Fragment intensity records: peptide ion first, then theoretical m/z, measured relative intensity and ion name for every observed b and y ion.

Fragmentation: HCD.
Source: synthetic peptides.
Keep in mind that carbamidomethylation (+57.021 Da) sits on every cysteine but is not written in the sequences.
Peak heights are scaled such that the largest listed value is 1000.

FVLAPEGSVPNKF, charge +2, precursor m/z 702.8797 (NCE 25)
166.0863/11 y1
247.1441/708 b2
294.1812/47 y2
360.2282/681 b3
408.2242/17 y3
431.2653/339 b4
487.7507/548 y9²⁺
505.2769/511 y4
523.2693/109 y10²⁺
528.3181/15 b5
579.8113/77 y11²⁺
604.3453/25 y5
620.3402/6 b12²⁺
629.3455/12 y12²⁺
657.3607/9 b6
691.3774/12 y6
714.3821/8 b7
748.3988/54 y7
801.4141/21 b8
877.4414/24 y8
900.4825/81 b9
974.4942/1000 y9
1045.5312/245 y10
1111.5782/7 b11
1158.6154/274 y11
1257.6837/7 y12

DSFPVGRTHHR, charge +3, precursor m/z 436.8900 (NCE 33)
175.1190/212 y1
203.0663/58 b2
312.1779/23 y2
353.6964/5 y5²⁺
382.2072/104 y6²⁺
431.7414/187 y7²⁺
449.2368/22 y3
480.2677/1000 y8²⁺
550.2845/33 y4
553.8019/175 y9²⁺
597.3180/23 y10²⁺
706.3856/5 y5
763.4070/4 y6
862.4755/4 y7

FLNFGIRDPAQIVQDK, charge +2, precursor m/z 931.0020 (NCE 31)
147.1128/438 y1
261.1598/331 b2
262.1397/912 y2
375.2027/343 b3
390.1983/697 y3
489.2667/826 y4
522.2711/67 b4
566.3009/208 b10²⁺
579.2925/79 b5
585.3173/43 y10²⁺
602.3508/303 y5
630.3302/703 b11²⁺
670.3701/65 y12²⁺
686.8723/211 b12²⁺
692.3766/44 b6
730.4094/97 y6
736.4064/34 b13²⁺
743.9042/76 y13²⁺
800.9257/185 y14²⁺
848.4777/168 b7
857.4678/84 y15²⁺
857.9492/93 b15²⁺
898.4993/515 y8
963.5047/1000 b8
1013.5262/50 y9
1131.5946/416 b10
1169.6273/113 y10
1259.6531/979 b11
1282.7114/42 y11
1339.7328/192 y12
1372.7372/599 b12
1471.8057/688 b13
1486.8013/69 y13
1599.8641/244 b14
1600.8442/294 y14
1714.8911/184 b15

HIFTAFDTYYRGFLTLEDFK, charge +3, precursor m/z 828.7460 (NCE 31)
147.1128/215 y1
251.1503/946 b2
294.1812/610 y2
409.2082/123 y3
538.2507/92 y4
570.3035/94 b5
826.9196/187 y13²⁺
865.4666/95 y7
993.4858/187 y16²⁺
1044.0096/158 y17²⁺
1096.0283/96 b18²⁺
1096.5098/320 b9
1117.5438/1000 y18²⁺
1174.0859/157 y19²⁺